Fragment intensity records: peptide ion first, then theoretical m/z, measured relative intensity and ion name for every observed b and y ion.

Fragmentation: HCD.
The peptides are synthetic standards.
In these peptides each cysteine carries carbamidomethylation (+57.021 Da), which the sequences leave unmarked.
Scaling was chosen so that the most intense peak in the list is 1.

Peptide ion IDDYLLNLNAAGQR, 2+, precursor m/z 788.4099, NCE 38
175.119;0.390[y1] 229.118;0.250[b2] 303.178;0.040[y2] 344.145;1.000[b3]
360.199;0.180[y3] 431.236;0.170[y4] 502.273;0.180[y5] 507.209;0.220[b4]
616.316;0.340[y6] 620.293;0.050[b5] 729.400;0.270[y7] 843.443;0.620[y8]
956.527;0.620[y9] 1069.611;0.220[y10] 1232.675;0.050[y11] 1347.702;0.040[y12]
1462.729;0.040[y13]

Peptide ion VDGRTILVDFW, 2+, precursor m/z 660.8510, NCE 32
205.097;0.450[y1] 215.103;0.050[b2] 352.166;0.200[y2] 428.225;0.020[b4]
467.193;0.010[y3] 485.272;0.030[b9++] 529.273;0.030[b5] 642.357;0.110[b6]
755.441;0.460[b7] 854.509;0.230[b8] 969.536;1.000[b9] 1106.599;0.010[y9]
1116.605;0.220[b10] 1221.626;0.010[y10]

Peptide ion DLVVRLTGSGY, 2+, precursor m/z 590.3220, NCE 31
182.081;0.920[y1] 229.118;1.000[b2] 239.103;0.600[y2] 326.135;0.080[y3]
328.187;0.260[b3] 383.156;0.080[y4] 427.255;0.030[b4] 476.267;0.020[y9++]
484.204;0.050[y5] 583.356;0.140[b5] 597.288;0.020[y6] 696.440;0.100[b6]
753.389;0.290[y7] 797.488;0.270[b7] 852.457;0.880[y8] 854.509;0.140[b8]
941.541;0.240[b9] 951.526;0.660[y9] 998.563;0.290[b10]

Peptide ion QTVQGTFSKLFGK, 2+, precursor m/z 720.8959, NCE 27
147.113;0.170[y1] 204.134;0.440[y2] 230.114;0.460[b2] 329.182;0.250[b3]
351.203;0.430[y3] 457.241;0.090[b4] 464.287;0.170[y4] 492.779;0.060[y9++]
556.809;0.260[y10++] 592.382;0.090[y5] 606.343;0.500[y11++] 647.843;0.120[b12++]
656.867;0.160[y12++] 679.414;0.190[y6] 826.482;0.240[y7] 927.530;0.190[y8]
984.551;1.000[y9] 1090.589;0.100[b10] 1112.610;0.710[y10] 1211.678;0.420[y11]
1237.658;0.130[b11]

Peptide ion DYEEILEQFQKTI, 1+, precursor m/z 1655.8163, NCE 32
279.098;0.170[b2] 361.245;0.170[y3] 408.140;0.280[b3] 489.303;0.090[y4]
537.183;1.000[b4] 636.372;0.140[y5] 650.267;0.590[b5] 763.351;0.290[b6]
892.393;0.210[b7] 1020.452;0.040[b8] 1119.641;0.030[y9] 1167.520;0.050[b9]

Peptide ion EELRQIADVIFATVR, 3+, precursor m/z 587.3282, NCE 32
175.119;0.050[y1] 259.092;0.020[b2] 274.187;0.020[y2] 297.174;0.030[y5++]
375.235;0.120[y3] 385.214;0.010[b6++] 446.272;0.350[y4] 478.246;0.100[b8++]
527.780;0.030[b9++] 528.278;0.030[b4] 584.322;0.030[b10++] 593.341;1.000[y5]
656.336;0.050[b5] 694.904;0.010[y12++] 706.425;0.360[y6] 769.420;0.030[b6]
805.493;0.050[y7] 840.457;0.050[b7] 920.520;0.130[y8] 955.484;0.490[b8]
991.557;0.030[y9] 1054.553;0.320[b9] 1167.637;0.070[b10]

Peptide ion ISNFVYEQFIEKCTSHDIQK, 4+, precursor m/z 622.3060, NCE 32
147.113;0.090[y1] 201.123;0.250[b2] 275.171;0.090[y2] 315.166;0.080[b3]
388.255;0.140[y3] 462.235;0.060[b4] 503.282;0.060[y4] 545.272;0.020[y13+++]
558.777;0.050[y9++] 561.303;0.020[b5] 588.286;0.010[y14+++] 640.341;0.070[y5]
642.640;0.180[y15+++] 675.663;0.080[y16+++] 679.840;0.130[y11++] 724.366;0.050[b6]
724.686;0.050[y17+++] 727.373;0.070[y6] 753.375;0.270[y12++] 791.711;0.020[y19+++]
817.404;0.170[y13++] 881.925;0.380[y14++] 963.457;1.000[y15++] 988.452;0.110[y8]
1012.991;0.370[y16++] 1086.525;0.110[y17++] 1116.547;0.070[y9] 1245.589;0.060[y10]
1358.673;0.020[y11]